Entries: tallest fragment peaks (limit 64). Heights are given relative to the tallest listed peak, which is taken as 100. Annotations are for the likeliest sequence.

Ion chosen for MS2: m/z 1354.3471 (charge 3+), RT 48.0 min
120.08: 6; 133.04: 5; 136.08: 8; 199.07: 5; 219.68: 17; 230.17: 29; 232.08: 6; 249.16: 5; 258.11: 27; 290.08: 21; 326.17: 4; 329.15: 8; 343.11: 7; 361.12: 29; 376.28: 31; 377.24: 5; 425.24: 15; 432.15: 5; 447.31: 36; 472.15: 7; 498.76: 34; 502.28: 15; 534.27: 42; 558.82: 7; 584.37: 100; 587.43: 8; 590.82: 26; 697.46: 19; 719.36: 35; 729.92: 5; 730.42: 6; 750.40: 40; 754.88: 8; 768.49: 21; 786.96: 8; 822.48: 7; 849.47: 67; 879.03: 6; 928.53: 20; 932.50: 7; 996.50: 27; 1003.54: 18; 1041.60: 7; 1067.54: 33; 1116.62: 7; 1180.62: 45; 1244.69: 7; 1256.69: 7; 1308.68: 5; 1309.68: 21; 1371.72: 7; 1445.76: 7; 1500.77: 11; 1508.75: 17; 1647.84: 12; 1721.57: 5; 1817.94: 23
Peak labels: 376.28 [y1], 447.31 [y2], 584.37 [y3], 697.46 [y4], 768.49 [y5], 928.53 [y6], 1041.60 [y7], 1256.69 [y9], 1371.72 [y10], 1500.77 [y11], 1647.84 [y12], 1817.94 [y14], 377.24 [b1], 750.40 [b5], 849.47 [b6], 996.50 [b7], 1067.54 [b8], 1180.62 [b9], 1308.68 [b10], 1508.75 [b12], 932.50 [b7-CH4SO], 1003.54 [b8-CH4SO], 1116.62 [b9-CH4SO], 1244.69 [b10-CH4SO], 232.08 [AC[+57.0215] internal], 258.11 [QE internal], 290.08 [C[+57.0215]E internal], 329.15 [QEA internal], 343.11 [EAC[+57.0215]-H2O internal], 361.12 [EAC[+57.0215] internal], 432.15 [AC[+57.0215]EA internal], 120.08 [immonium F], 133.04 [immonium C(cam)], 136.08 [immonium Y], 230.17 [intact tag]
Call: [+229.1629]-FQSSAVM[+15.9949]ALQEAC[+57.0215]EAYLVGLFEDTNLC[+57.0215]AIHAK[+229.1629], almost certain
Modified residues: a TMT 6/10/11-plex tag on the N-terminus, oxidation on M7, carbamidomethylation on C13, carbamidomethylation on C27 and a TMT 6/10/11-plex tag on K32
Formula: C173[13C]8H284N42[15N]2O55S3
Monoisotopic mass: 4060.0150 Da
Precursor mass error: +1.1 ppm
Taxon: Homo sapiens
Order taken from the database: Q2-A5, E11-A12, C13-V18, G19-L20, T24-N25

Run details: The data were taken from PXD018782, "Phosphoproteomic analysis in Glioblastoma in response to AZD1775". The sample was prepared from Homo sapiens. enzyme=trypsin. Fragmented using HCD.